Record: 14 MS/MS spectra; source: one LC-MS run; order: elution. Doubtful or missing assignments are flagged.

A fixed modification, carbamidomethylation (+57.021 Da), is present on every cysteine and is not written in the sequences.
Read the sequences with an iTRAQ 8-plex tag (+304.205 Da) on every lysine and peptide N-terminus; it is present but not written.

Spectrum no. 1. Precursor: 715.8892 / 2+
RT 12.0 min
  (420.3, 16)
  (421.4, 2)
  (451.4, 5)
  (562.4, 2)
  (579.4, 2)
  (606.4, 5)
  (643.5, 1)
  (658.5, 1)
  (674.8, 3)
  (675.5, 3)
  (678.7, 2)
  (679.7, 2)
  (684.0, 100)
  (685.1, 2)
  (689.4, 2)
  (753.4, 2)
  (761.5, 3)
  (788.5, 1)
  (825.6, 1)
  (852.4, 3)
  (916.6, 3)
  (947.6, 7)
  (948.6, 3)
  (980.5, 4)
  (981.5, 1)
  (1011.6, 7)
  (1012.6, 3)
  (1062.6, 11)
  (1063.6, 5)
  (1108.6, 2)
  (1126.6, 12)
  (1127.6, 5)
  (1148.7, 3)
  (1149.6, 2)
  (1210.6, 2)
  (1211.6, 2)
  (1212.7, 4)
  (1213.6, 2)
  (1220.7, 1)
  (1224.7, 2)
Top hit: DGEM(+15.99)VQK, 99%
Labelled peaks: 451.4 y1, 579.4 y2, 678.7 y3, 1011.6 y6, 420.3 b1, 606.4 b3, 753.4 b4, 852.4 b5, 980.5 b6, 562.4 y2-NH3, 421.4 b1 iso1, 981.5 b6 iso1, 1012.6 y6 iso1

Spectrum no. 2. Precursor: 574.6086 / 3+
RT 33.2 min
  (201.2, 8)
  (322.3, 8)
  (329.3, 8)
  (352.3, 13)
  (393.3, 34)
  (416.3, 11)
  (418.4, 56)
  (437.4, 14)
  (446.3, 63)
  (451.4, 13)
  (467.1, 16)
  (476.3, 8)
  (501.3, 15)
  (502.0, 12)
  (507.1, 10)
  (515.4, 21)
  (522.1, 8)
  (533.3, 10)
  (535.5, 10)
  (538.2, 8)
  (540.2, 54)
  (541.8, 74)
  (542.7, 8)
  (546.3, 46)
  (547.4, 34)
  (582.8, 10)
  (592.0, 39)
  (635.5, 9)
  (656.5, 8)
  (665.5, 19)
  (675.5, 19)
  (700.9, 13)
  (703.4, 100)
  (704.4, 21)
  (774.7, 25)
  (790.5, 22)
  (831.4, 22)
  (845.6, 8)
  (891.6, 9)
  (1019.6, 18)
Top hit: LQEDTQYM(+15.99)AM(+15.99)R, 99%
Labelled peaks: 322.3 y2, 393.3 y3, 540.2 y4, 703.4 y5, 352.3 y5²⁺, 831.4 y6, 416.3 y6²⁺, 467.1 y7²⁺, 418.4 b1, 546.3 b2, 675.5 b3, 790.5 b4, 891.6 b5, 446.3 b5²⁺, 1019.6 b6, 592.0 b7²⁺, 665.5 b8²⁺, 700.9 b9²⁺, 774.7 b10²⁺, 515.4 y8-H2O²⁺, 437.4 b5-H2O²⁺, 501.3 b6-H2O²⁺, 582.8 b7-H2O²⁺, 656.5 b8-H2O²⁺, 704.4 y5 iso1

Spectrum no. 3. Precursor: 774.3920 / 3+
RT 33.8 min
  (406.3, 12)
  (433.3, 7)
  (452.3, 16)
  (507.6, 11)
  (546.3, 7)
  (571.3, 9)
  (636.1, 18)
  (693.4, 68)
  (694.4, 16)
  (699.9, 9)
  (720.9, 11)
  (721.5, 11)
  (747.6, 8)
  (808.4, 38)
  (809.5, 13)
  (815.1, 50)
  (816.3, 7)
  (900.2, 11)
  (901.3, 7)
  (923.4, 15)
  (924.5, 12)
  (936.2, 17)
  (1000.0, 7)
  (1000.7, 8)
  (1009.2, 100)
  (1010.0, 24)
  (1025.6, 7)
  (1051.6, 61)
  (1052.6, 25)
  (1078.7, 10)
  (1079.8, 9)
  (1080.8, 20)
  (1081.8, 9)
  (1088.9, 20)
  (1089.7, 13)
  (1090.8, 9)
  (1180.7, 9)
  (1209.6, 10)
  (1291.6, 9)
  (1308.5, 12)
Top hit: FKEQEQDDSTVACR, 99%
Labelled peaks: 406.3 y3, 693.4 y6, 808.4 y7, 923.4 y8, 1051.6 y9, 1308.5 y11, 452.3 b1, 507.6 b3²⁺, 571.3 b4²⁺, 636.1 b5²⁺, 699.9 b6²⁺, 815.1 b8²⁺, 1291.6 y11-NH3, 694.4 y6 iso1, 809.5 y7 iso1, 1052.6 y9 iso1

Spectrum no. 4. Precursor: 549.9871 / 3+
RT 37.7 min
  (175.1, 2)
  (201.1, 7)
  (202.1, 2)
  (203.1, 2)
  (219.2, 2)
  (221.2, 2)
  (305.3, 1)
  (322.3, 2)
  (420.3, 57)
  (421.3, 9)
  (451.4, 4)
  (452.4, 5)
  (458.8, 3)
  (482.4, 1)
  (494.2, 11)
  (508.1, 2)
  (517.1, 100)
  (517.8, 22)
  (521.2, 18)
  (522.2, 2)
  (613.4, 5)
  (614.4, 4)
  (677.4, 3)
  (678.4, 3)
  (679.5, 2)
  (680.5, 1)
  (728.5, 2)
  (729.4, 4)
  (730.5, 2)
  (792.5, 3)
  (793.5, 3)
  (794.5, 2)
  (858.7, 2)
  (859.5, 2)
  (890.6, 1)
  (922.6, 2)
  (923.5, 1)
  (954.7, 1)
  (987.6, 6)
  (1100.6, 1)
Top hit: no reliable match

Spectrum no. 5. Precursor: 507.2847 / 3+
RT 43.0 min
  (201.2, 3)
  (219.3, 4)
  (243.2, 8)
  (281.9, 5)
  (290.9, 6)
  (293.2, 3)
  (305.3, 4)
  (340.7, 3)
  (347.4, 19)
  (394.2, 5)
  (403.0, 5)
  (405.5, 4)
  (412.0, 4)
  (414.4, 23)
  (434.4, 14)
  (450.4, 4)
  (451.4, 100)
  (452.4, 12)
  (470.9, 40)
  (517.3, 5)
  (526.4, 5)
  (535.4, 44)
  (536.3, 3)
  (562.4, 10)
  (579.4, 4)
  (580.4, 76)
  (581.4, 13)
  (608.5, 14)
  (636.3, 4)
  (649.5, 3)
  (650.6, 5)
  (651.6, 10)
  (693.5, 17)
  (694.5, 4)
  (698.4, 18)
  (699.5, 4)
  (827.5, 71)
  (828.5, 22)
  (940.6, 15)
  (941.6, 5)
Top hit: ETYELEK, 99%
Labelled peaks: 451.4 y1, 580.4 y2, 290.9 y2²⁺, 693.5 y3, 347.4 y3²⁺, 412.0 y4²⁺, 434.4 b1, 698.4 b3, 827.5 b4, 414.4 b4²⁺, 940.6 b5, 470.9 b5²⁺, 562.4 y2-H2O, 517.3 b2-H2O, 405.5 b4-H2O²⁺, 526.4 b6-H2O²⁺, 535.4 b2 or b6²⁺, 452.4 y1 iso1, 581.4 y2 iso1, 694.5 y3 iso1, 699.5 b3 iso1, 828.5 b4 iso1, 941.6 b5 iso1

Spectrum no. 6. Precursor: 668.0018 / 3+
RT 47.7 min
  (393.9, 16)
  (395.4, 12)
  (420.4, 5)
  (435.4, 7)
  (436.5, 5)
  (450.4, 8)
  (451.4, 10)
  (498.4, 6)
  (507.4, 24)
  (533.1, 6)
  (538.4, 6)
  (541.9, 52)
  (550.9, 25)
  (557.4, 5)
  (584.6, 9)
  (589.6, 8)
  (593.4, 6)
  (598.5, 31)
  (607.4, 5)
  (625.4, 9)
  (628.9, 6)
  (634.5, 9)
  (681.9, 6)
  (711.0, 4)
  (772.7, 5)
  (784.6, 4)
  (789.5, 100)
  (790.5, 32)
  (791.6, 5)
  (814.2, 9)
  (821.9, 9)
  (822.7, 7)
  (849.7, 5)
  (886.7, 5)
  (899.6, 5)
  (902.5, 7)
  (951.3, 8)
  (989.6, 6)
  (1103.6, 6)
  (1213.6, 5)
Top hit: unknown

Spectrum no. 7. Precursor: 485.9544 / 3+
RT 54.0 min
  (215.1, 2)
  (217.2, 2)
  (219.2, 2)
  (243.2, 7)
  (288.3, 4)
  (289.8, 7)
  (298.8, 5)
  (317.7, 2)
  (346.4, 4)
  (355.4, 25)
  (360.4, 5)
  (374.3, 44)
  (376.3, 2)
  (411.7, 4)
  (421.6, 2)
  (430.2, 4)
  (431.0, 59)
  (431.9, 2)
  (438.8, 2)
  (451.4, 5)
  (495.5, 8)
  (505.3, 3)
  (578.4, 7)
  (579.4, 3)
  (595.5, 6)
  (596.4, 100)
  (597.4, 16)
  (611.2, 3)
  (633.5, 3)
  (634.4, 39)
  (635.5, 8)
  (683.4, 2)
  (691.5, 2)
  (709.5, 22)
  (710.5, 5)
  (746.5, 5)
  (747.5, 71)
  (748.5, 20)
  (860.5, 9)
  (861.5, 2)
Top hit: AYGLLVATTSR, 80% or anything else, 20%
Labelled peaks: 634.4 y6, 317.7 y6²⁺, 747.5 y7, 374.3 y7²⁺, 860.5 y8, 431.0 y8²⁺, 376.3 b1, 596.4 b3, 709.5 b4, 355.4 b4²⁺, 578.4 b3-H2O, 579.4 b3-H2O iso1, 597.4 b3 iso1, 635.5 y6 iso1, 710.5 b4 iso1, 748.5 y7 iso1, 861.5 y8 iso1

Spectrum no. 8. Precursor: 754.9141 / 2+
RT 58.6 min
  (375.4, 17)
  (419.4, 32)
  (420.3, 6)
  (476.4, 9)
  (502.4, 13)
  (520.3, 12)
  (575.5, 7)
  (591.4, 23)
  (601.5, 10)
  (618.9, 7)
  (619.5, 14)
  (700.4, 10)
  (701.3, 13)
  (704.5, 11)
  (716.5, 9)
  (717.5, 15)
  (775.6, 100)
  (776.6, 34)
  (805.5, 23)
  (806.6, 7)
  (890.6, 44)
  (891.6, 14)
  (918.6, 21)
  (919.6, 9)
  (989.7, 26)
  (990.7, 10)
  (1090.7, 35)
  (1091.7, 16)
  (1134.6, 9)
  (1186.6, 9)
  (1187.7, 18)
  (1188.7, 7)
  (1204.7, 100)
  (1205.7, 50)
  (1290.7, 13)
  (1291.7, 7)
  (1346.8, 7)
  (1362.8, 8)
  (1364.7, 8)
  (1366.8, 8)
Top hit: NTVDAISESLR, 99%
Labelled peaks: 375.4 y3, 591.4 y5, 704.5 y6, 775.6 y7, 890.6 y8, 989.7 y9, 1090.7 y10, 419.4 b1, 520.3 b2, 619.5 b3, 805.5 b5, 918.6 b6, 1134.6 b8, 502.4 b2-H2O, 601.5 b3-H2O, 716.5 b4-H2O, 717.5 b4-NH3, 1204.7 b9-NH3, 420.3 b1 iso1, 776.6 y7 iso1, 806.6 b5 iso1, 891.6 y8 iso1, 919.6 b6 iso1, 990.7 y9 iso1, 1091.7 y10 iso1, 1205.7 b9-NH3 iso1

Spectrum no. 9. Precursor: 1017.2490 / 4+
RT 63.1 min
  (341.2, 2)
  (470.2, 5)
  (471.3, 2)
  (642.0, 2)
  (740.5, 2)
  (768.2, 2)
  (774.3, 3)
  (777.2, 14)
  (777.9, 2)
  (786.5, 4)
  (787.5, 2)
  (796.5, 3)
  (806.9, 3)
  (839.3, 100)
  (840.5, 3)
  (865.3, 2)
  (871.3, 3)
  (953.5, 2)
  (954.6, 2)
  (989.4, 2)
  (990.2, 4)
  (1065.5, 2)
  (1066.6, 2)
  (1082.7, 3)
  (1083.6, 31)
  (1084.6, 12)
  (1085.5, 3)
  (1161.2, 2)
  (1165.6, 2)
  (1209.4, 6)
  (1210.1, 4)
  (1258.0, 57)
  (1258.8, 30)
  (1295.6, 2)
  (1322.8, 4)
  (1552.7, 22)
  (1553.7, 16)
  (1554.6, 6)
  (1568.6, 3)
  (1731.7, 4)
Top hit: ASFGEGTEPDQEPPPPYQEQVPVPVYHPTPSQTR, 90%
Labelled peaks: 786.5 y7, 774.3 y20³⁺, 1209.4 y21²⁺, 806.9 y21³⁺, 1258.0 y22²⁺, 796.5 b5, 954.6 b7, 1083.6 b8, 1295.6 b10, 1552.7 b12, 777.2 b12²⁺, 787.5 y7 iso1, 1084.6 b8 iso1, 1553.7 b12 iso1

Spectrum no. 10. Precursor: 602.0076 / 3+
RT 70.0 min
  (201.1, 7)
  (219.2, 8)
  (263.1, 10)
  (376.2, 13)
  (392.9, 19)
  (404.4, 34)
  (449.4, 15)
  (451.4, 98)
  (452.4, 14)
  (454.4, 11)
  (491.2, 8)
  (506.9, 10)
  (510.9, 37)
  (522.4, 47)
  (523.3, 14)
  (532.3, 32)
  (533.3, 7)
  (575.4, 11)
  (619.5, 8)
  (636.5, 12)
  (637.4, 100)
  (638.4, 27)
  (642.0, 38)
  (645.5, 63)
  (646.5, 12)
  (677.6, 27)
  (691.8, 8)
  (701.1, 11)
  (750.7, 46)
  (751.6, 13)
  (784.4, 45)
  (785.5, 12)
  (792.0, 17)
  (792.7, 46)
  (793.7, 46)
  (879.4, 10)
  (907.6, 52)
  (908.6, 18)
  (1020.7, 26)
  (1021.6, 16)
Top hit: VQIFDLM(+15.99)DAK, 99%
Labelled peaks: 451.4 y1, 522.4 y2, 637.4 y3, 784.4 y4, 392.9 y4²⁺, 449.4 y5²⁺, 506.9 y6²⁺, 701.1 y9²⁺, 404.4 b1, 532.3 b2, 645.5 b3, 792.7 b4, 907.6 b5, 454.4 b5²⁺, 1020.7 b6, 510.9 b6²⁺, 642.0 b8²⁺, 677.6 b9²⁺, 619.5 y3-H2O, 691.8 y9-H2O²⁺, 575.4 b7-H2O²⁺, 376.2 a1, 452.4 y1 iso1, 523.3 y2 iso1, 533.3 b2 iso1, 638.4 y3 iso1, 646.5 b3 iso1, 785.5 y4 iso1, 908.6 b5 iso1, 1021.6 b6 iso1

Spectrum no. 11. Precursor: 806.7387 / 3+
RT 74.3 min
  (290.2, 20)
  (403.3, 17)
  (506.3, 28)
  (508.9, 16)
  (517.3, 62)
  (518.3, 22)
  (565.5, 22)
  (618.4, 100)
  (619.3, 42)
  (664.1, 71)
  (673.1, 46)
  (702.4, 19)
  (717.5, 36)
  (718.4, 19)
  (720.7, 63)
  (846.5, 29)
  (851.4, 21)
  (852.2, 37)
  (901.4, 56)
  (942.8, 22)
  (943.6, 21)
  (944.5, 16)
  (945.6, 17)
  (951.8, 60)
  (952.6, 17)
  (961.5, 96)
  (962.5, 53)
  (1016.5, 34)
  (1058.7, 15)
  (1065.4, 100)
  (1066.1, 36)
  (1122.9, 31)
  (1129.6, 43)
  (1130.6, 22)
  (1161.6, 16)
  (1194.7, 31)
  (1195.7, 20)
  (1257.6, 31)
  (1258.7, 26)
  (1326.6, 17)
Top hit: none found

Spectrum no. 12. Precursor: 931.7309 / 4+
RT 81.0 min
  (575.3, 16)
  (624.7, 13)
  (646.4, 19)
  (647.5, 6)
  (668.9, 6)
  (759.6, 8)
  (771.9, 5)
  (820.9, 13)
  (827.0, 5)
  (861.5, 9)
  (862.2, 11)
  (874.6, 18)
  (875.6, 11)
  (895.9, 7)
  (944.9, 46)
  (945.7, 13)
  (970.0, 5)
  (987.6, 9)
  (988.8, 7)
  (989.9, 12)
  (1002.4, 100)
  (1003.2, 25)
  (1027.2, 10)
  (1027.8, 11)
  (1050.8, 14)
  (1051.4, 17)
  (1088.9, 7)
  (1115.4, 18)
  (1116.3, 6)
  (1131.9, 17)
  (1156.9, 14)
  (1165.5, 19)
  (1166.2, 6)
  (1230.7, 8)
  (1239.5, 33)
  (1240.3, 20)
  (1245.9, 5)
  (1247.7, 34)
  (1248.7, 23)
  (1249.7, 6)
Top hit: RGLEILAERAEM(+15.99)VVDPETM(+15.99)PYLDIANQTGR, 90%
Labelled peaks: 575.3 y5, 646.4 y6, 759.6 y7, 874.6 y8, 987.6 y9, 1247.7 y11, 624.7 y11²⁺, 861.5 y15²⁺, 944.9 b14²⁺, 1002.4 b15²⁺, 1050.8 b16²⁺, 1115.4 b17²⁺, 1239.5 b19²⁺, 1027.2 b24³⁺, 647.5 y6 iso1, 875.6 y8 iso1, 1248.7 y11 iso1

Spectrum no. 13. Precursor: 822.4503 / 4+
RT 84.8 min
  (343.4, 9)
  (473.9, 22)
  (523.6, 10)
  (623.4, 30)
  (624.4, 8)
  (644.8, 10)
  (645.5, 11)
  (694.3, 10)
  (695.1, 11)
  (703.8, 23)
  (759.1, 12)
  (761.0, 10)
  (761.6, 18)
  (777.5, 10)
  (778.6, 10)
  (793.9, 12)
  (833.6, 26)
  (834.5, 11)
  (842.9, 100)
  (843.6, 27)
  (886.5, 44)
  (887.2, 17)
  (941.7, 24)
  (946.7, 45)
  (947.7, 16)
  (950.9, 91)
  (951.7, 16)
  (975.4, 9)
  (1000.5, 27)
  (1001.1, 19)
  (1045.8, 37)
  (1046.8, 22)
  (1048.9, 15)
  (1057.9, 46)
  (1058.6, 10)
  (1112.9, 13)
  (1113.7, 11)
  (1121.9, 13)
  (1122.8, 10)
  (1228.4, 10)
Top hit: FGNPLLVQDVESYDPVLNPVLNREVR, 90%
Labelled peaks: 703.8 y12²⁺, 761.0 y13²⁺, 842.9 y14²⁺, 886.5 y15²⁺, 950.9 y16²⁺, 1000.5 y17²⁺, 1057.9 y18²⁺, 1121.9 y19²⁺, 623.4 b3, 833.6 b5, 946.7 b6, 1045.8 b7, 523.6 b7²⁺, 941.7 b14²⁺ or y16-H2O²⁺, 624.4 b3 iso1, 834.5 b5 iso1, 947.7 b6 iso1, 1046.8 b7 iso1

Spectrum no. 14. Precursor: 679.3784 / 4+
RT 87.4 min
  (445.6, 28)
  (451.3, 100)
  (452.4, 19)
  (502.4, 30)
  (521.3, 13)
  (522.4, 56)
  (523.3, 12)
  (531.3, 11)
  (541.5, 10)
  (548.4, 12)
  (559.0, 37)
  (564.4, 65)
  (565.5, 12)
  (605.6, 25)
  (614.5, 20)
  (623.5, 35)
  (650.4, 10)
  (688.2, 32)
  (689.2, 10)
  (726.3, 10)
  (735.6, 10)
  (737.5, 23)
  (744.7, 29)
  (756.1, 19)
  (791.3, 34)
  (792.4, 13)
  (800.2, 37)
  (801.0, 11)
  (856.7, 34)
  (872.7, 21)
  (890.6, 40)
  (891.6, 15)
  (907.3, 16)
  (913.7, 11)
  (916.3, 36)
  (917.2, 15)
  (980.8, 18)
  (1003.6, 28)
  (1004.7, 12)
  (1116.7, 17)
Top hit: AQASEVLLEELQQSFSQAK, 90%
Labelled peaks: 451.3 y1, 522.4 y2, 650.4 y3, 737.5 y4, 800.2 y11²⁺, 856.7 y12²⁺, 890.6 b6, 1003.6 b7, 1116.7 b8, 559.0 b8²⁺, 623.5 b9²⁺, 688.2 b10²⁺, 744.7 b11²⁺, 872.7 b13²⁺, 916.3 b14²⁺, 614.5 y8²⁺ or b9-H2O²⁺, 735.6 y10²⁺ or b11-H2O²⁺, 452.4 y1 iso1, 523.3 y2 iso1, 891.6 b6 iso1, 1004.7 b7 iso1

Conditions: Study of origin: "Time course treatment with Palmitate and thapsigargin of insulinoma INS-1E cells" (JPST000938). The biological source of the sample is Rattus rattus. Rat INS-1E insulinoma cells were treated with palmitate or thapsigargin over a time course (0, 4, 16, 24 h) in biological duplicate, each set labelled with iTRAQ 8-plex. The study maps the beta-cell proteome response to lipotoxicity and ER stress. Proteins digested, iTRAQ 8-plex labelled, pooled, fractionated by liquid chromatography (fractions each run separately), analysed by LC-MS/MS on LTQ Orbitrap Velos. Conditions of this sample: material: INS-1E insulinoma cells; strain: INS-1E. For digestion, trypsin was used. The instrument in this experiment was LTQ Orbitrap Velos; ions were fragmented by CID. Expect fragment mass errors of up to 0.5 m/z.